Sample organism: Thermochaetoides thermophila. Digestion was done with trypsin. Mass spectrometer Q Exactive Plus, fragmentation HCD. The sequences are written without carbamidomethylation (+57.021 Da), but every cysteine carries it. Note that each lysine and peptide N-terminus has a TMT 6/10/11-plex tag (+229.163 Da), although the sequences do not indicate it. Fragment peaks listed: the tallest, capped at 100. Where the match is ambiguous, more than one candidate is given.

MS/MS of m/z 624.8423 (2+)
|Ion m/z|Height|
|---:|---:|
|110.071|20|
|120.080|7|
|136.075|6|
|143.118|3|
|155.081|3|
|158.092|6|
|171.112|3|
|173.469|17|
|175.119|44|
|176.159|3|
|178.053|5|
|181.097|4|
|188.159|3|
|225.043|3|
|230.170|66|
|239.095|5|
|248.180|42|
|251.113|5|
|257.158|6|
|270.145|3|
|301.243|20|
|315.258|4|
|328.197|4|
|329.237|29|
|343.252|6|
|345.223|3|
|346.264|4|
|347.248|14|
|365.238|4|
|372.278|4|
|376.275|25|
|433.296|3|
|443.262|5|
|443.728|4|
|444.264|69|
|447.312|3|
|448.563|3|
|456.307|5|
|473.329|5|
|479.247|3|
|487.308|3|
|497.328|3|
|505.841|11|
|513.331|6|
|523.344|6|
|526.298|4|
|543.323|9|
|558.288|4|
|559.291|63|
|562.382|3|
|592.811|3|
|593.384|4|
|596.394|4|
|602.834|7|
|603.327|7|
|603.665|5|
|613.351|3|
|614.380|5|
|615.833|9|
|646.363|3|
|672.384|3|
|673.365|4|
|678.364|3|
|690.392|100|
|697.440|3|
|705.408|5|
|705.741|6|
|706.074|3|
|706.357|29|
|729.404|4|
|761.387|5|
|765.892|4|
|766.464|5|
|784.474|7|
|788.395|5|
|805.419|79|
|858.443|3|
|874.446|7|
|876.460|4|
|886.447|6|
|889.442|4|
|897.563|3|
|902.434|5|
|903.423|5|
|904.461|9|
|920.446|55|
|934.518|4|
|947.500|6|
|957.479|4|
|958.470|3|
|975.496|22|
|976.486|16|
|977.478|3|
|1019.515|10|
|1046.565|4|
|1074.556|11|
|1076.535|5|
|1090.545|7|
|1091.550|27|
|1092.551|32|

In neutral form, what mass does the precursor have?
Neutral mass = 2 × (m/z − 1.00728) = 1247.670 Da.

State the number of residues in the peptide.
The peptide has 9 residues.

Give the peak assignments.
- y1, 175.119
- y3, 345.223
- y5, 543.323
- y6, 690.392
- y7, 805.419
- y8, 920.446
- b1, 329.237
- b2, 444.264
- b3, 559.291
- b4, 706.357
- b6, 904.461
- b7, 975.496
- b8, 1074.556
- y1-NH3, 158.092
- y2-NH3, 257.158
- y3-NH3, 328.197
- y5-NH3, 526.298
- y6-H2O, 672.384
- y6-NH3, 673.365
- y7-NH3, 788.395
- y8-H2O, 902.434
- y8-NH3, 903.423
- b6-H2O, 886.447
- b7-H2O, 957.479
- b7-NH3, 958.470
- a1, 301.243
- a4, 678.364
- a6, 876.460
- a7, 947.500
- a8, 1046.565
- precursor-H2O++, 615.833
- internal AV-CO, 143.118
- internal AV, 171.112
- internal PTA, 270.145
- imm. F, 120.080
- whole tag, 230.170

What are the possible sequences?
- VN(deam)DFPTAVR | 0.99

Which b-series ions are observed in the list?
b1, b2, b3, b4, b6, b7 and b8.

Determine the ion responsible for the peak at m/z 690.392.
The ion y6 gives the peak at m/z 690.392; it corresponds to the last 6 residues (FPTAVR), charge 1+.

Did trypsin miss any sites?
Count: 0.